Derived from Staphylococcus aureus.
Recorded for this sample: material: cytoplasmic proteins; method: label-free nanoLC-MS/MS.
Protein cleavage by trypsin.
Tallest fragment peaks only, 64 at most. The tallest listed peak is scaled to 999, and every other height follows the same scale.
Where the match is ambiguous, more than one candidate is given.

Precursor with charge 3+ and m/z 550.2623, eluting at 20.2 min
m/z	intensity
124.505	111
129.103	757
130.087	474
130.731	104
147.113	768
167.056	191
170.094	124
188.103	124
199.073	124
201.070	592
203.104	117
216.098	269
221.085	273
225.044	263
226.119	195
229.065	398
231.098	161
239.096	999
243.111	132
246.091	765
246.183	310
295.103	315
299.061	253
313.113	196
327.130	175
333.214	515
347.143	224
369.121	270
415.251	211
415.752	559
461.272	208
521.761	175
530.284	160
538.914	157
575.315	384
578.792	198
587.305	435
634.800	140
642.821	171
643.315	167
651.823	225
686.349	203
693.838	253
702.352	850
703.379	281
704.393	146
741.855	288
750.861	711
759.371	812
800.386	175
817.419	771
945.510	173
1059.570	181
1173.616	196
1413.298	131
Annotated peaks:
129.103: y1-H2O
130.087: y1-NH3
147.113: y1
188.103: internal NT-CO
203.104: internal TE-CO
216.098: internal NT
229.065: b2-NH3
231.098: internal TE
243.111: internal NQ
246.091: b2
246.183: y2
333.214: y3
347.143: b3
461.272: y4
521.761: y9-NH3++
530.284: y9++
575.315: y5
578.792: y10-NH3++
587.305: y10++
642.821: y11-H2O++
643.315: y11-NH3++
651.823: y11++
686.349: y6-NH3
693.838: y12-NH3++
702.352: y12++
703.379: y6
750.861: y13-NH3++
759.371: y13++
800.386: y7-NH3
817.419: y7
945.510: y8
1059.570: y9
1173.616: y10
Putative peptide: MNTENNKNQNQSVK [confident, 99%]
Elemental formula: C64H109N23O26S | Mass error: +1.0 ppm | Share of listed intensity explained: 67% | Stretches of unproven order: none